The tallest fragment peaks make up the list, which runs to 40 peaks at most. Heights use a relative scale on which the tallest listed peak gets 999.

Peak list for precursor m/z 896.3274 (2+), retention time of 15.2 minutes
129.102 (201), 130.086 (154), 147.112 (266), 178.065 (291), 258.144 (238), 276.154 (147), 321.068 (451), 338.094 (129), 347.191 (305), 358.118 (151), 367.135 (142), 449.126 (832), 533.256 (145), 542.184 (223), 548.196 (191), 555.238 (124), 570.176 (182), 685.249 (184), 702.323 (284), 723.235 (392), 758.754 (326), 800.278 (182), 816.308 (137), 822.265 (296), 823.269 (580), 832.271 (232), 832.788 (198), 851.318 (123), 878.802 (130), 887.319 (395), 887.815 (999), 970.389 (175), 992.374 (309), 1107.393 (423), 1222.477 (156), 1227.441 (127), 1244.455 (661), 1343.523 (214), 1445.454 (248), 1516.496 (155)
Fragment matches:
y1	147.112
y2	276.154
y3	347.191
y5	555.238
y8	992.374
y9	1107.393
y10	1244.455
y11	1343.523
y13²⁺	816.308
b2	321.068
b3	449.126
b4	548.196
b5	685.249
b6	800.278
b11	1445.454
b11²⁺	723.235
b12	1516.496
b12²⁺	758.754
b13²⁺	823.269
y1-H2O	129.102
y1-NH3	130.086
y2-H2O	258.144
y10-NH3	1227.441
precursor-H2O²⁺	887.319
precursor-NH3²⁺	887.815
HDN internal	367.135
Candidate sequences: {"C[Carbamidomethyl]C[Carbamidomethyl]QVHDNC[Carbamidomethyl]YGEAEK, carrying a sodium ion in place of a proton (+21.982 Da) at an undetermined site": "probable"}
Precursor neutral mass: 1790.640 Da

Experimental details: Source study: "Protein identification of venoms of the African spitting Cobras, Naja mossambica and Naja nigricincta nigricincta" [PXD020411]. The study's record names Naja mossambica and Naja nigricincta nigricincta. Sample conditions: material: venom; extract: unstained SDS-PAGE, in-gel trypsin digestion; method: DDA re-run with precursor exclusion list. The peptides come from proteins digested with trypsin.